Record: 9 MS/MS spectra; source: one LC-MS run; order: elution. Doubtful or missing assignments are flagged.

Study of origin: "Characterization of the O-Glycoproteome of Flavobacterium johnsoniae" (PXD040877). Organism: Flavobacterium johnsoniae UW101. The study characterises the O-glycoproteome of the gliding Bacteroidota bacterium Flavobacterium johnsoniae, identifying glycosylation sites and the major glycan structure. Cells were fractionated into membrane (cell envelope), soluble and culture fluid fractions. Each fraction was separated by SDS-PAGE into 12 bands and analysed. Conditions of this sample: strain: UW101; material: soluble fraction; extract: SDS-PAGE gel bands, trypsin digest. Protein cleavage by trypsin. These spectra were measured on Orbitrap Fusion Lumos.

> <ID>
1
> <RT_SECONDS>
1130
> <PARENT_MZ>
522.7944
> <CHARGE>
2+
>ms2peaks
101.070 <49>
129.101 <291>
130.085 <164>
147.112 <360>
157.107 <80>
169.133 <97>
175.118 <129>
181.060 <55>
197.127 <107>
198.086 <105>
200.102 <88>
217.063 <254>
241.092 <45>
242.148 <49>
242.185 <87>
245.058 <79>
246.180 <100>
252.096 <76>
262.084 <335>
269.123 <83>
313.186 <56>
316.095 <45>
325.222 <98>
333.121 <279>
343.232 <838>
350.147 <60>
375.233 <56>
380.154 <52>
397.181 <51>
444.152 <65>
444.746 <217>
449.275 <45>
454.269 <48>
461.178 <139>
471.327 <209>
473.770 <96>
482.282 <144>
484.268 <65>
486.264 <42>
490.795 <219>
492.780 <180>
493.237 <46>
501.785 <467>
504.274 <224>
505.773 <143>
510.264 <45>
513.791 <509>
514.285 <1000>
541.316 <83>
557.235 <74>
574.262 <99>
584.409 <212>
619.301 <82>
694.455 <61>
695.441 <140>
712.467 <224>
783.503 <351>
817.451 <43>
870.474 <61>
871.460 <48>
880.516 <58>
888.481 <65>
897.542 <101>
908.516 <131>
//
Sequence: M(+15.99)NAQLKPVK, probability 0.99
Elemental formula: C45H81N13O13S
Monoisotopic mass: 1043.5798 Da
Precursor error: -5.3 ppm
Intensity explained: 69%
Annotation: 101.07: imm(Q), 129.10: y1-H2O, 130.09: y1-NH3, 147.11: y1, 169.13: int PV-CO, 197.13: int PV, 198.09: b2-CH4SO, 200.10: int AQ, 242.15: int QL, 242.19: int LK, 245.06: b2-NH3, 246.18: y2, 262.08: b2, 269.12: b3-CH4SO, 313.19: int AQL, 316.10: b3-NH3, 325.22: y3-H2O, 333.12: b3, 343.23: y3, 397.18: b4-CH4SO, 444.15: b4-NH3, 449.28: y8^2, 461.18: b4, 471.33: y4, 490.80: p-CH4SO^2, 510.26: b5-CH4SO, 513.79: p-H2O^2, 514.29: p-NH3^2, 557.24: b5-NH3, 574.26: b5, 584.41: y5, 695.44: y6-NH3, 712.47: y6, 783.50: y7, 880.52: y8-NH3, 897.54: y8

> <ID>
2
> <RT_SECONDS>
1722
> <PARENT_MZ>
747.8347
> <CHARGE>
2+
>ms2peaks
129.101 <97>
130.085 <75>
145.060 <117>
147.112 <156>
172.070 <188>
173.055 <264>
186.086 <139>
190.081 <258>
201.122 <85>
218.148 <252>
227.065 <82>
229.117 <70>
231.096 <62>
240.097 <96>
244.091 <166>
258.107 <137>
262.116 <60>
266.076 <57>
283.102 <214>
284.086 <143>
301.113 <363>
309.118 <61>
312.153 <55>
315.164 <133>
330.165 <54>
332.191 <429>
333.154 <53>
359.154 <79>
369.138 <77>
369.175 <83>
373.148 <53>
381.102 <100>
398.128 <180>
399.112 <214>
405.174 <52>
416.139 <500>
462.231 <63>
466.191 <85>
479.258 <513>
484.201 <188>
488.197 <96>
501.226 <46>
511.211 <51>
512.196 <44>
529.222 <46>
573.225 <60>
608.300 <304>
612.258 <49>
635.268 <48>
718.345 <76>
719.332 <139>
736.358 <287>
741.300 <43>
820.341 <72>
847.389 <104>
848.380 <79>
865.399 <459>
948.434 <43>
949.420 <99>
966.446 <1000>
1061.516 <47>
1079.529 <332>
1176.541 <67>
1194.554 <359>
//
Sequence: N(+0.98)GQDLTEQEFNAK, probability 0.95
Elemental formula: C62H95N17O26
Monoisotopic mass: 1493.6634 Da
Precursor error: -5.7 ppm
Intensity explained: 86%
Annotation: 129.10: y1-H2O, 130.09: y1-NH3, 145.06: a2, 147.11: y1, 173.06: b2, 186.09: int GQ, 201.12: y2-NH3, 218.15: y2, 229.12: int DL, 231.10: int TE, 240.10: int EQ-H2O, 244.09: int QD, 258.11: int EQ, 262.12: int FN, 283.10: b3-H2O, 284.09: b3-NH3, 301.11: b3, 312.15: int DLT-H2O, 315.16: y3-NH3, 330.17: int DLT, 332.19: y3, 333.15: int FNA, 359.15: int TEQ, 398.13: b4-H2O, 399.11: b4-NH3, 405.17: int QEF, 416.14: b4, 462.23: y4-NH3, 479.26: y4, 488.20: int TEQE, 501.23: a5, 511.21: b5-H2O, 512.20: b5-NH3, 529.22: b5, 608.30: y5, 612.26: b6-H2O, 718.35: y6-H2O, 719.33: y6-NH3, 736.36: y6, 741.30: b7-H2O, 847.39: y7-H2O, 848.38: y7-NH3, 865.40: y7, 948.43: y8-H2O, 949.42: y8-NH3, 966.45: y8, 1061.52: y9-H2O, 1079.53: y9, 1176.54: y10-H2O, 1194.55: y10

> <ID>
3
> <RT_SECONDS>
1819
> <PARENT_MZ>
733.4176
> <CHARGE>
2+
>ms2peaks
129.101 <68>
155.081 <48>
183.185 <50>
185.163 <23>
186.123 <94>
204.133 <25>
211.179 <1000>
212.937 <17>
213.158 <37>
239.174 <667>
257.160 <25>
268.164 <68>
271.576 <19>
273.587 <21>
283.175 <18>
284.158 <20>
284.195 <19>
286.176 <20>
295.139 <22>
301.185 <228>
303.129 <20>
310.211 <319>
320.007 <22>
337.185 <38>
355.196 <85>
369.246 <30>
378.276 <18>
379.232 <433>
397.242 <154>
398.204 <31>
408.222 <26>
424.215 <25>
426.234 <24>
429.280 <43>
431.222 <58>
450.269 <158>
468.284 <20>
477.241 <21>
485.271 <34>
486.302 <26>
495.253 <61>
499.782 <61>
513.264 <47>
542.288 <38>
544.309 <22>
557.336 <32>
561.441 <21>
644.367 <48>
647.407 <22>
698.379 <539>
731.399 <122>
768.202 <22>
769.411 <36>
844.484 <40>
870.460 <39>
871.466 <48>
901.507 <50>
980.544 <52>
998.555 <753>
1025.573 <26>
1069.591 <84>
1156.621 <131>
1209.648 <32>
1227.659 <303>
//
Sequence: (+26.02)-IVASAPGLSSAGKPGK, probability 0.85
Monoisotopic mass: 1464.8300 Da
Precursor error: -6.4 ppm
Intensity explained: 79%
Annotation: 129.10: y1-H2O, 155.08: int PG, 186.12: y2-H2O, 204.13: y2, 211.18: a2, 239.17: b2, 257.16: int AGK, 268.16: int PGL, 283.18: y3-H2O, 284.16: y3-NH3, 301.19: y3, 303.13: int SSAG, 310.21: b3, 355.20: int PGLS, 369.25: a4, 379.23: b4-H2O, 397.24: b4, 429.28: y4, 450.27: b5-H2O, 468.28: b5, 486.30: y5, 499.78: y11^2, 513.26: int PGLSSA, 557.34: y6, 644.37: y7, 731.40: y8, 844.48: y9, 901.51: y10, 980.54: b11, 998.56: y11, 1069.59: y12, 1156.62: y13, 1209.65: y14-H2O, 1227.66: y14

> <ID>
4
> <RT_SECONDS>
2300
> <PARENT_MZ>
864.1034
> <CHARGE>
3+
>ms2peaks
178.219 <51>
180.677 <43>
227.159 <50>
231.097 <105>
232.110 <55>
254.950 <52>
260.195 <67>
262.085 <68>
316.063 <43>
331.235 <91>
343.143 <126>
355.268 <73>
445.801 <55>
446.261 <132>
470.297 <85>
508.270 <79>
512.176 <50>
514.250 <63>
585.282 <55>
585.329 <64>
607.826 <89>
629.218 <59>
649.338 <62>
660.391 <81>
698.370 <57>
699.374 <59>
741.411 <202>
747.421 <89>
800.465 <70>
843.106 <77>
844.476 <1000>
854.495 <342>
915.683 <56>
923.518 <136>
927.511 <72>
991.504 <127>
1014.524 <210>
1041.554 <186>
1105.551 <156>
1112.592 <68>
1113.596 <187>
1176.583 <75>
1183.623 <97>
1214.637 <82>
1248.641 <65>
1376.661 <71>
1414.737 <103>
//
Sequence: KLIDN(+0.98)GVLC(+57.02)VTEAANM(+15.99)PSTLDAIK, probability 0.98
Elemental formula: C110H188N28O39S2
Monoisotopic mass: 2589.3030 Da
Precursor error: -5.6 ppm
Intensity explained: 76%
Annotation: 231.10: int TE, 260.20: y2, 262.09: int NM(+15.99), 331.24: y3, 355.27: b3, 446.26: y4, 470.30: b4, 514.25: int PSTLD, 585.28: int PSTLDA, 585.33: b5, 607.83: b11^2, 660.39: y6, 741.41: b7, 747.42: y7, 844.48: y8, 854.50: b8, 927.51: y9-CH4SO, 991.50: y9, 1014.52: b9, 1041.55: y10-CH4SO, 1105.55: y10, 1112.59: y11-CH4SO, 1113.60: b10, 1176.58: y11, 1183.62: y12-CH4SO, 1214.64: b11, 1376.66: y13, 1414.74: b13

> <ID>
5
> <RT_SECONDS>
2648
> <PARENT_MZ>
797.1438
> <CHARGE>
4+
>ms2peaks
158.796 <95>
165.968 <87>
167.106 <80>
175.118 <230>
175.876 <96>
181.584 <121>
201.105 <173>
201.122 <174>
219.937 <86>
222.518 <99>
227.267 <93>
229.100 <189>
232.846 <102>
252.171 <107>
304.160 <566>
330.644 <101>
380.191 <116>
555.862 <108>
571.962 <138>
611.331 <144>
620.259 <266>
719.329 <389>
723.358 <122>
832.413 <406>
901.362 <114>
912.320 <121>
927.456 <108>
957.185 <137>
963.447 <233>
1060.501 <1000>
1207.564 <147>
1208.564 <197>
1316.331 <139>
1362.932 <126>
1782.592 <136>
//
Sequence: EVKN(+0.98)GM(+15.99)IGVIIHEVGHTFFPMIVNSDER, probability 0.90
Elemental formula: C141H221N37O43S2
Monoisotopic mass: 3184.5685 Da
Precursor error: -7.0 ppm
Intensity explained: 64%
Annotation: 175.12: y1, 201.11: int PM-CO, 201.12: a2, 229.10: int PM, 304.16: y2, 380.19: int IHE, 620.26: y5, 719.33: y6, 832.41: y7, 927.46: b9-H2O, 963.45: y8, 1060.50: y9, 1207.56: y10, 1208.56: y10 M+1

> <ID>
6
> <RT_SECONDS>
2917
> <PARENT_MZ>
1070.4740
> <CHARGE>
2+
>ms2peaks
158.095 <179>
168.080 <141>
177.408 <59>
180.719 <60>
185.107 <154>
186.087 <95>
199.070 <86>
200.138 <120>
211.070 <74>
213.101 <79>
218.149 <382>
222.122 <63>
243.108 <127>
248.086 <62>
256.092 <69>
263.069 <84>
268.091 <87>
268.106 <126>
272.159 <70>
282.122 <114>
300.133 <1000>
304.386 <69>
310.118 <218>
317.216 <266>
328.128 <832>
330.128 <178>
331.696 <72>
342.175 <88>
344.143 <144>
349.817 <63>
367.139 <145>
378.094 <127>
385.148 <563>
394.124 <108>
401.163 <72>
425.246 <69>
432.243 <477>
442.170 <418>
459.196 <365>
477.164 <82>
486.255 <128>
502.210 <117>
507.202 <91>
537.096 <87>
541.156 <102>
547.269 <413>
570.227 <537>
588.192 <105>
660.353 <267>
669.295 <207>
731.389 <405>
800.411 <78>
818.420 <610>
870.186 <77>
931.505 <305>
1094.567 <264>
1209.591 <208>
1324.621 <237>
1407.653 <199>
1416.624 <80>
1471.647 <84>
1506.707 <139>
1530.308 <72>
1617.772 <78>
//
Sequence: (+26.02)-DWGGQVM(+15.99)DDYLSAIDDVAK, probability 0.90
Monoisotopic mass: 2138.9467 Da
Precursor error: -6.2 ppm
Intensity explained: 77%
Annotation: 186.09: int GQ, 200.14: y2-H2O, 218.15: y2, 243.11: int GGQ, 263.07: int M(+15.99)D, 272.16: int LSA, 300.13: a2, 310.12: b2-H2O, 317.22: y3, 328.13: b2, 330.13: int DDV, 342.18: int GGQV, 344.14: int IDD, 367.14: b3-H2O, 378.09: int M(+15.99)DD, 385.15: b3, 394.12: int DDY, 401.16: int DDVA, 432.24: y4, 442.17: b4, 477.16: int VM(+15.99)DD, 507.20: int DDYL, 541.16: int M(+15.99)DDY, 547.27: y5, 570.23: b5, 660.35: y6, 669.30: b6, 731.39: y7, 800.41: y8-H2O, 818.42: y8, 931.51: y9, 1094.57: y10, 1209.59: y11, 1324.62: y12, 1407.65: y13-CH4SO, 1471.65: y13

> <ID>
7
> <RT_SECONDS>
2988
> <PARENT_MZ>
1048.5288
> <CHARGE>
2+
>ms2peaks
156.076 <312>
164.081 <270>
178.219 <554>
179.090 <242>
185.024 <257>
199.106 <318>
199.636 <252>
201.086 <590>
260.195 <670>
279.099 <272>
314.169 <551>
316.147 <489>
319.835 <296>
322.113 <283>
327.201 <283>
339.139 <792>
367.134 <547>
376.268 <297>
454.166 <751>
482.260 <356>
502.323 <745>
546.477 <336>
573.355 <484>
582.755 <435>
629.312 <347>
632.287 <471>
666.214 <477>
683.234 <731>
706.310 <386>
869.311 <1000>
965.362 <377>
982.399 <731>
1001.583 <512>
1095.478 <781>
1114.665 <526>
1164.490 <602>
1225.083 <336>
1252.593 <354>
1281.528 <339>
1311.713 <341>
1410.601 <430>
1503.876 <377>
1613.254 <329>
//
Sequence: N(+0.98)NHSNDWLLSVEIAELLK, probability 0.65; NN(+0.98)HSNDWLLSVEIAELLK, probability 0.30
Too few site-determining ions to place the modification firmly.
Annotation (best match): 201.09: int AE, 260.20: y2, 314.17: int EIA, 316.15: int SVE, 339.14: a3, 367.13: b3, 454.17: b4, 502.32: y4, 573.36: y5, 582.76: b10-H2O^2, 632.29: b11-H2O^2, 683.23: b6, 869.31: b7, 965.36: b8-NH3, 982.40: b8, 1001.58: y9, 1095.48: b9, 1114.67: y10, 1164.49: b10-H2O

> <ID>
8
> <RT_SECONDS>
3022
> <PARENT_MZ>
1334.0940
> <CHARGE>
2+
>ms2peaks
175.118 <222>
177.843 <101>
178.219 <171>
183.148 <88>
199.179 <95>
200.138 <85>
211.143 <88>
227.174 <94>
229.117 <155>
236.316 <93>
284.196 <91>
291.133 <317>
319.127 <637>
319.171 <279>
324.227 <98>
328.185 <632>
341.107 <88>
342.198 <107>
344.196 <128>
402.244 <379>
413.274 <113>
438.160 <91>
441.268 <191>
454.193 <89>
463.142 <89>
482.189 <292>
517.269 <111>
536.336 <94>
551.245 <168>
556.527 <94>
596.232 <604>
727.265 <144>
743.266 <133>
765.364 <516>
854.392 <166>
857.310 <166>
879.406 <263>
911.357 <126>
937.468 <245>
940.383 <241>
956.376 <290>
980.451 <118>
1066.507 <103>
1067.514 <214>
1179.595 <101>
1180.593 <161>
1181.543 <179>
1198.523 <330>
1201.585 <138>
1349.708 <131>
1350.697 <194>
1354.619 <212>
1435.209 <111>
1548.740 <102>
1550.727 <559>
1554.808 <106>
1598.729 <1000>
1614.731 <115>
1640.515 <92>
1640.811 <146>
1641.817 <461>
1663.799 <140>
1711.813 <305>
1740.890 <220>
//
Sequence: (+26.02)-YEYNM(+15.99)NVLPFGVSMTNPYWGSR, probability 0.90
Monoisotopic mass: 2666.1934 Da
Precursor error: -7.5 ppm
Intensity explained: 44%
Annotation: 175.12: y1, 183.15: int LP-CO, 211.14: int LP, 291.13: a2, 319.13: b2, 319.17: y3, 454.19: a3, 482.19: b3, 596.23: b4, 743.27: b5, 765.36: y6, 857.31: b6, 879.41: y7, 956.38: b7, 980.45: y8, 1198.52: y10, 1354.62: y12, 1598.73: y14, 1711.81: y15

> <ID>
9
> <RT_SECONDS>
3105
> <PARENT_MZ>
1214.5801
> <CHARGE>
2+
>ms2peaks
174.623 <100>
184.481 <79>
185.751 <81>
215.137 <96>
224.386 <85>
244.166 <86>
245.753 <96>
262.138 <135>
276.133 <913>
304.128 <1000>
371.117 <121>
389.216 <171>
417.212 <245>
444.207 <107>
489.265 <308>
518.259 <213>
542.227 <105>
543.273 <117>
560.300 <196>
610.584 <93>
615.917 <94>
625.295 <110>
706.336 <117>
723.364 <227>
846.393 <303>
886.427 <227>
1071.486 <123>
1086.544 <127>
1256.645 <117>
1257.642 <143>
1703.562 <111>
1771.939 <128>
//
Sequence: (+26.02)-NYLTDNVYYGISLYYANLDK, probability 0.90
Monoisotopic mass: 2427.1634 Da
Precursor error: -7.3 ppm
Intensity explained: 77%
Annotation: 215.14: int LT, 262.14: y2, 276.13: a2, 304.13: b2, 389.22: a3, 417.21: b3, 444.21: int LTDN, 489.27: y4, 518.26: b4, 543.27: y5-NH3, 560.30: y5, 706.34: y6-NH3, 723.36: y6, 846.39: b7, 886.43: y7, 1086.54: y9, 1256.65: y11, 1257.64: y11 M+1